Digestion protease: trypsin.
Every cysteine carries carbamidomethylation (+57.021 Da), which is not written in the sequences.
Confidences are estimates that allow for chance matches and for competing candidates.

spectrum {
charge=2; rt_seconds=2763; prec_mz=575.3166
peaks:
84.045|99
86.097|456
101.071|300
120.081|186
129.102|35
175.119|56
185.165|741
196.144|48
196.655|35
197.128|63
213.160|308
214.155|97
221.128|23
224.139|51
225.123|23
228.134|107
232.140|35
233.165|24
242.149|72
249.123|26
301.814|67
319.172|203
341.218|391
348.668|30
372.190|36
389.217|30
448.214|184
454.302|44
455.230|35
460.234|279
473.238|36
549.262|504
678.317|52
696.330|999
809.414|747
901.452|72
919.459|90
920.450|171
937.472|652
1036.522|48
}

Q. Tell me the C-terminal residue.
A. R = arginine.

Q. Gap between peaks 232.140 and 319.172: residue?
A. Gap of 87.032 observed, consistent with residue mass 87.032 for serine (S).

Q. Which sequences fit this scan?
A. LVQLFTESGR
Certainty: very strong

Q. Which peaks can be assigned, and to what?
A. 696.330 -> y6; 809.414 -> y7; 185.165 -> a2; 937.472 -> y8; 549.262 -> y5; 86.097 -> immonium L/I; 341.218 -> b3; 213.160 -> b2; 101.071 -> immonium Q; 460.234 -> y8-H2O++; 319.172 -> y3; 120.081 -> immonium F; 448.214 -> y4; 920.450 -> y8-NH3; 228.134 -> int VQ; 84.045 -> immonium E-H2O; 214.155 -> int QL-CO; 919.459 -> y8-H2O; 242.149 -> int QL; 175.119 -> y1; 678.317 -> y6-H2O; 454.302 -> b4; 232.140 -> y2; 389.217 -> int QLF; 348.668 -> y6++; 249.123 -> int FT; 221.128 -> int FT-CO

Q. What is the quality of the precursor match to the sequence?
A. The m/z should be 575.3168 in theory, so the error is -0.3 ppm.

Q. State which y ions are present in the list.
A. y1, y2, y3, y4, y5, y6, y7 and y8.

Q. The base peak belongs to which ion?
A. The peak at m/z 696.330 belongs to y6, i.e. the last 6 residues (FTESGR), charge 1+.